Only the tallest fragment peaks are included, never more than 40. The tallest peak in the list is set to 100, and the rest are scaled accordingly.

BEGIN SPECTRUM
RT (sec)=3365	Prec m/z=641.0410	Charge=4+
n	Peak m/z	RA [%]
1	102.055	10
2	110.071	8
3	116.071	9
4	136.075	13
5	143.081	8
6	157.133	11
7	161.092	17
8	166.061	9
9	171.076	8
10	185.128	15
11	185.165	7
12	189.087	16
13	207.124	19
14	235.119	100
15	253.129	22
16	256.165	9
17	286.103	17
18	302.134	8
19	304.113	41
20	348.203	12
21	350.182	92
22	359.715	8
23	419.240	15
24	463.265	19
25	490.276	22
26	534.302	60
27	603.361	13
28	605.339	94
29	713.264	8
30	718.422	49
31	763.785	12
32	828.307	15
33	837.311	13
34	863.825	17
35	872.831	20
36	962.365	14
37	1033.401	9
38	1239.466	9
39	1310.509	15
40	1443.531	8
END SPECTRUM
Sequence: TSDMGGYATC(cam)HDFTEAVIAALPHP, 99%
Mods: carbamidomethylation on C10; Mass error: -0.5 ppm; Explained intensity: 86%; Bond coverage: 12 of 23; Protein's organism: Homo sapiens; Precursor neutral mass: 2560.135 Da; Order not fixed by the main ion series: T1-S2, M4-F13, T14-E15
Annotated peaks:
116.071 y1
253.129 y2
350.182 y3
463.265 y4
534.302 y5
605.339 y6
718.422 y7
359.715 y7++
189.087 b2
304.113 b3
1443.531 b13
837.311 b15++
872.831 b16++
235.119 y2-H2O
171.076 b2-H2O
286.103 b3-H2O
713.264 b13-H2O++
763.785 b14-H2O++
828.307 b15-H2O++
863.825 b16-H2O++
161.092 a2
143.081 internal AA
157.133 internal IA-CO
185.128 internal IA
256.165 internal IAA
302.134 internal TEA
348.203 internal LPH
419.240 internal ALPH
102.055 imm. E
110.071 imm. H
136.075 imm. Y

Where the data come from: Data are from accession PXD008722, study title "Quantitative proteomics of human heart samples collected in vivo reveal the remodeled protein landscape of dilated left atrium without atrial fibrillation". Organism: Homo sapiens. Conditions of this sample: material: right atrium biopsy; clinical group: mitral valve regurgitation; fraction: 3. Protein cleavage by trypsin. MS2 spectra: HCD, acquired on Q Exactive.